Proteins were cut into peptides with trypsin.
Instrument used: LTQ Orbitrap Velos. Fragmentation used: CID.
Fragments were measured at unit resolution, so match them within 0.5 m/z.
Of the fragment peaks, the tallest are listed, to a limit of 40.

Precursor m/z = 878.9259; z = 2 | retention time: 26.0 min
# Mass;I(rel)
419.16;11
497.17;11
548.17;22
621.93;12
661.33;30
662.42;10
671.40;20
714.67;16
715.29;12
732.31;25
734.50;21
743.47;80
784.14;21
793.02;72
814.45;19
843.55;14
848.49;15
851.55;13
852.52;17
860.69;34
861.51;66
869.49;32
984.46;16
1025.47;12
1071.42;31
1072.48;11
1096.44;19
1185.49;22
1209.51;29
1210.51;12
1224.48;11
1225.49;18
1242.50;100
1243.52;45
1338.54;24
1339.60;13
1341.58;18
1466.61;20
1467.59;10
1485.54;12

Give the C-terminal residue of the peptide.
K, lysine.

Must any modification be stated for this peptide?
No modification to report.

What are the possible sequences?
* ATVGSVGNSDHALEQSGK, high, 99%

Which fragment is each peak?
y4 419.16, b6-H2O 497.17, y5 548.17, y12^2 621.93, y6 661.33, y6 13C 662.42, y13^2 671.40, y7-NH3 or y14^2 715.29, y7 732.31, y15^2 743.47, y16^2 793.02, y17^2 843.55, y8 869.49, y9 984.46, b11 1025.47, y10 1071.42, y10 13C 1072.48, b12 1096.44, y11 1185.49, b13 1209.51, b13 13C 1210.51, y12-H2O 1224.48, y12-NH3 1225.49, y12 1242.50, y12 13C 1243.52, b14 1338.54, b14 13C 1339.60, y13 1341.58, b15 1466.61, y15 1485.54

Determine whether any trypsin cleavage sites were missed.
None.